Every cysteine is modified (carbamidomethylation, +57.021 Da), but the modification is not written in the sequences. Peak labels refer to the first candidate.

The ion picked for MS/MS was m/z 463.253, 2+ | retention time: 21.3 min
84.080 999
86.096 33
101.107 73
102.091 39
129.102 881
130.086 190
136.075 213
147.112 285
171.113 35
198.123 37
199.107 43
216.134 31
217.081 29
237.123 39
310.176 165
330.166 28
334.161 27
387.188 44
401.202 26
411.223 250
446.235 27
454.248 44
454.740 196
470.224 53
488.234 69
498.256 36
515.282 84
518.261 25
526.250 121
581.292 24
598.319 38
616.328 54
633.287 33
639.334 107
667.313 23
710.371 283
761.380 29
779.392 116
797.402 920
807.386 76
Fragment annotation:
  84.080 imm. K-NH3
  797.402 y7+
  129.102 y1-H2O+
  147.112 y1+
  710.371 y6+
  411.223 y3+
  136.075 imm. Y
  454.740 p-NH3++
  130.086 y1-NH3+
  310.176 y2+
  526.250 y4+
  779.392 b7+
  639.334 y5+
  515.282 b5+
  101.107 a1+
  616.328 b6+
  454.248 p-H2O++
  387.188 int(SALD)
  199.107 b2-NH3+
  598.319 b6-H2O+
  198.123 b2-H2O+
  498.256 b5-NH3+
  86.096 imm. L/I
  216.134 b2+
  217.081 int(DT)
  761.380 b7-H2O+
  330.166 int(LDT)
  401.202 int(ALDT)
Peptide call: KSALDTYK (confidence 99%)
Modified residues: none; Elemental formula: C41H68N10O14; Calculated monoisotopic mass: 924.4916 Da; Share of listed intensity explained: 92%; Precursor neutral mass: 924.491 Da; Residues the ladder does not order: none

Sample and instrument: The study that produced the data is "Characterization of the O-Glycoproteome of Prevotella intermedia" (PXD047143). Organism: Prevotella intermedia ATCC 25611 = DSM 20706. The sample: strain: ATCC 25611. Proteolysis: trypsin. MS/MS acquired on Orbitrap Fusion Lumos.